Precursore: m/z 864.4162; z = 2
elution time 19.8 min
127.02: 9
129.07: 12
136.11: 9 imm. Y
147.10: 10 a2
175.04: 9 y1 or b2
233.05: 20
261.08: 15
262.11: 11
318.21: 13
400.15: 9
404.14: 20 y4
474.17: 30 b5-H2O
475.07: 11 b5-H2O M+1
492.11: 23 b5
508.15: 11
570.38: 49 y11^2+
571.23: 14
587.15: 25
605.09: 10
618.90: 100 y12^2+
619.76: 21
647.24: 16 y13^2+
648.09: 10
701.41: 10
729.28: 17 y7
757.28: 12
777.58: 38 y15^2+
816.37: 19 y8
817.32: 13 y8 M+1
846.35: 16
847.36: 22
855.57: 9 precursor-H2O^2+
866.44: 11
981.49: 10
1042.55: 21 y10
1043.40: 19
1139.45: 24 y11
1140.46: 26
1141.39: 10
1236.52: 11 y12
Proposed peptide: SSPYGPPPESPIDASAR
Certainty: 99%
Elemental formula: C75H114N20O27 | Calculated monoisotopic mass: 1726.8162 Da | Mass error: +0.9 ppm | Matched intensity: 58% | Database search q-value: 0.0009 | Source protein: Grunge, isoform J (Gug, M9PHT1) | Protein positions: 931-947 | Residues the ladder does not order: P3-Y4, P8-E9, P11-D13, A14-R17

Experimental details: Species in the dataset: Drosophila melanogaster and Homo sapiens. Protein cleavage by trypsin. MS used: Orbitrap Fusion. The fragment scans are low resolution (about ±0.5 m/z).